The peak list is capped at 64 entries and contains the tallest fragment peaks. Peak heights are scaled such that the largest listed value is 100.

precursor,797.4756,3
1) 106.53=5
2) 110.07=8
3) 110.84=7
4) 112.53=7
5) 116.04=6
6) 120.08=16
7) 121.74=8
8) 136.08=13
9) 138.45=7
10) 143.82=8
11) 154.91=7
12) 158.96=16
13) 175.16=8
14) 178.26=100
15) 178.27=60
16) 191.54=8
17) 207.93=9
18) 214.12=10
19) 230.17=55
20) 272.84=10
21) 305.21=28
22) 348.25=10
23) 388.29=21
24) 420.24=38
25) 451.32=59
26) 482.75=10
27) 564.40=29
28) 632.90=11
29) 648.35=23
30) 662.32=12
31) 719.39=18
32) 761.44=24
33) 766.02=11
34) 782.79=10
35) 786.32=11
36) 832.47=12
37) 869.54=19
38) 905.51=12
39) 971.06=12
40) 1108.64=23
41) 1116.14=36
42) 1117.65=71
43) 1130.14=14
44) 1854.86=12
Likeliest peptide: (+304.21)-DVEALK(+304.21)QEASFLK(+304.21) (prob. 99%)
Mods: a TMTpro tag on the N-terminus, a TMTpro tag on K6 and a TMTpro tag on K13 | Theoretical neutral mass: 2389.4038 Da | Matched intensity: 35% | Bonds covered: 8 of 12 | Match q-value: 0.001 | Source protein: Conserved oligomeric Golgi complex subunit 7 (Cog7, Q3UM29) | Species: Mus musculus | Order taken from the database: V2-E3, Q7-E8, A9-F11
Peak annotations:
- 451.32: y1
- 564.40: y2
- 869.54: y5
- 420.24: b1
- 648.35: b3
- 719.39: b4
- 832.47: b5
- 632.90: b6++
- 761.44: b8++
- 1108.64: y7-H2O
- 905.51: b11-NH3++
- 120.08: immonium F
- 305.21: intact tag

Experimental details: Species sampled: Mus musculus. The sample: material: heart. The protein sample was treated with trypsin for digestion. Fragmentation: HCD; instrument: Orbitrap Fusion Lumos.